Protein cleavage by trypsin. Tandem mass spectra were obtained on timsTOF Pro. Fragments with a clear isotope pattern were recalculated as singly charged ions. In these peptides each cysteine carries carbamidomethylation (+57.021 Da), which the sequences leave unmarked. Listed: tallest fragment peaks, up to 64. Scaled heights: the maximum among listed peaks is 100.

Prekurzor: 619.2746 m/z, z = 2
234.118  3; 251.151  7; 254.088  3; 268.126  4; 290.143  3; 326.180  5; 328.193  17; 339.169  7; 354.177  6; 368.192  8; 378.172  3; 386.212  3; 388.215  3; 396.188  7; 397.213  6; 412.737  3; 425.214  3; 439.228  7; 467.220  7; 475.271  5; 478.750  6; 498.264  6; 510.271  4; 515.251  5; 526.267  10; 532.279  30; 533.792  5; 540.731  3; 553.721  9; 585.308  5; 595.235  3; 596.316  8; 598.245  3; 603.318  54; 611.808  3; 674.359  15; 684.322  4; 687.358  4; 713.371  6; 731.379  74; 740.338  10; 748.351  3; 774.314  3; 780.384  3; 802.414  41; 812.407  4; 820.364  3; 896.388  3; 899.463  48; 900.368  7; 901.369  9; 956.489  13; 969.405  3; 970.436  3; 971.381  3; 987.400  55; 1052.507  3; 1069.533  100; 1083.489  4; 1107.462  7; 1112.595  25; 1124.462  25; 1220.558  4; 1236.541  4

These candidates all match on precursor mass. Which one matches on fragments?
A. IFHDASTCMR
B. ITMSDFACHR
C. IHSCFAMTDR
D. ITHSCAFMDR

IHSCFAMTDR, labeled C.

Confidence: near certain, 99%
Peak annotations: b2 = 251.151, y2 = 290.143, y6 = 740.338, y7 = 900.368, y8 = 987.400, y9 = 1124.462